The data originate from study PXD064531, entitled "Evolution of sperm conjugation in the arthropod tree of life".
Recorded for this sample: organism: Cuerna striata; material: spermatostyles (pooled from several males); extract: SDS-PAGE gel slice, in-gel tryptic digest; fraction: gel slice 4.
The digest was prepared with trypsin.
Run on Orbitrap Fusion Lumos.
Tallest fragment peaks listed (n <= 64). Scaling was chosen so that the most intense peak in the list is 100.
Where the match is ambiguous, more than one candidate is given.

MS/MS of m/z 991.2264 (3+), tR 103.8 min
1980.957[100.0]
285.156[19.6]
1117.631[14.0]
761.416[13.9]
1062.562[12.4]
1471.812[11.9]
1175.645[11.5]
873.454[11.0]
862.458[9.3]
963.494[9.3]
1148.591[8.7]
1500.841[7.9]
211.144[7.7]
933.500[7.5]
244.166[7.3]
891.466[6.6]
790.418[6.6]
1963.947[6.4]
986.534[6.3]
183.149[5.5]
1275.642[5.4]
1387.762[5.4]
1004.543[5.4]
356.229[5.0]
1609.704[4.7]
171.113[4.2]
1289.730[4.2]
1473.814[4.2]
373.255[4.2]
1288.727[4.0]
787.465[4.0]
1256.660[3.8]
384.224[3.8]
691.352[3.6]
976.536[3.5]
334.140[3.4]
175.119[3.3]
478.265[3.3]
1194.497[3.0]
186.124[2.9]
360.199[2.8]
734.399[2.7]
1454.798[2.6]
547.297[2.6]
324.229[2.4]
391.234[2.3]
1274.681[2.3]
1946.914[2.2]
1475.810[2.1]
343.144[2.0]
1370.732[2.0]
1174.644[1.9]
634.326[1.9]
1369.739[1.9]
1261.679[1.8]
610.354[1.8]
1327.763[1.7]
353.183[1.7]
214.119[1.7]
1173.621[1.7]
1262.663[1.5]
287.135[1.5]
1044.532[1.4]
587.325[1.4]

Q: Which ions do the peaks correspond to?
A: [(285.156, "b3"), (761.416, "y7"), (1471.812, "y14"), (862.458, "y8"), (1148.591, "y11"), (1500.841, "b16"), (933.500, "y9"), (244.166, "y2"), (1387.762, "b15"), (356.229, "a4"), (171.113, "b2"), (1256.660, "b14-18"), (384.224, "b4"), (478.265, "y4"), (1454.798, "y14-17"), (547.297, "internal PVVGGH"), (324.229, "internal IIP"), (391.234, "y3"), (1274.681, "b14"), (1370.732, "b15-17"), (1369.739, "b15-18"), (1261.679, "y12"), (610.354, "internal PLISQA"), (214.119, "internal VGG"), (1173.621, "b13"), (287.135, "internal SQA"), (1044.532, "y10-17"), (587.325, "b13^2")]

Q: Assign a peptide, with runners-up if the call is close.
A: AVNVPVVGGHSGVTIIPLISQATPSVSFPK
How sure: 99%
Alternatives: none
Further peaks fit a co-eluting peptide: LSC(cam)FGQLIVTQFQVGAGR, 2+, precursor 991.02. Ions: y1 175.119, y4 360.199, y9 963.494, y10 1062.562, y11 1175.645, y12 1288.727, y14 1473.814